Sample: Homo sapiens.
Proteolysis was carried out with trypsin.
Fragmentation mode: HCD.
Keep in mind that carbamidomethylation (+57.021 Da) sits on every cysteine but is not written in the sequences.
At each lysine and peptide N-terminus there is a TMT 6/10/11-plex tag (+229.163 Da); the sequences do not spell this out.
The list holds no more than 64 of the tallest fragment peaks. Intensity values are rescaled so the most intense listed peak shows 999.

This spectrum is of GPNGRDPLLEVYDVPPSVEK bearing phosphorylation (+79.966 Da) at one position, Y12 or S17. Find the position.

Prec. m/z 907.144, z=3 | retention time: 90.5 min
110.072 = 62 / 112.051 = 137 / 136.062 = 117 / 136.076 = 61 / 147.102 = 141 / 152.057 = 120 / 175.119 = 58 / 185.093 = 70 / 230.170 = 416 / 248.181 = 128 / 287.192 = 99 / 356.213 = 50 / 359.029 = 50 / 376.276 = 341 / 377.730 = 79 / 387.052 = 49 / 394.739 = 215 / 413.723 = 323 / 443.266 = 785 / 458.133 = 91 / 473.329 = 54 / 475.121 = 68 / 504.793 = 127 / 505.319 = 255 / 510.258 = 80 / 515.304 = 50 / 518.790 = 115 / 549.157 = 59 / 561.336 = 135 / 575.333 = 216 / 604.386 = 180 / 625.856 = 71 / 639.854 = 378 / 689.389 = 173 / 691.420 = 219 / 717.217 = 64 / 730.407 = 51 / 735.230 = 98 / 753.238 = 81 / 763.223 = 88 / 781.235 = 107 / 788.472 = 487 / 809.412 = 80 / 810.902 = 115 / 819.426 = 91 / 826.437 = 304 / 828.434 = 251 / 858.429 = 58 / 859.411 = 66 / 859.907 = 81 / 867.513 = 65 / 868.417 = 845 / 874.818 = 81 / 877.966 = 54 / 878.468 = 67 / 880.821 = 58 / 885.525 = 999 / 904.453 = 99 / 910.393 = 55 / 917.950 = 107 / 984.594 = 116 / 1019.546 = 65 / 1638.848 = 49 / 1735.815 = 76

Y12 fits y6++ at 443.266, b13++ at 868.417 and y6 at 885.525; the alternative, S17, fails to. The site is Y12, that is, GPNGRDPLLEVY[+79.9663]DVPPSVEK.

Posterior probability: 99%
Explained peaks: 376.276: y1 | 505.319: y2 | 604.386: y3 | 691.420: y4 | 788.472: y5 | 394.739: y5++ | 885.525: y6 | 443.266: y6++ | 984.594: y7 | 287.192: b1 | 826.437: b6 | 413.723: b6++ | 518.790: b8++ | 575.333: b9++ | 639.854: b10++ | 689.389: b11++ | 810.902: b12++ | 1735.815: b13 | 868.417: b13++ | 917.950: b14++ | 867.513: y6-H2O | 809.412: b6-NH3 | 1019.546: b8-NH3 | 859.411: b13-H2O++ | 859.907: b13-NH3++ | 185.093: int PS | 458.133: int VY[+79.9663]D | 510.258: int PPSVE | 136.076: imm(Y) | 230.170: intact tag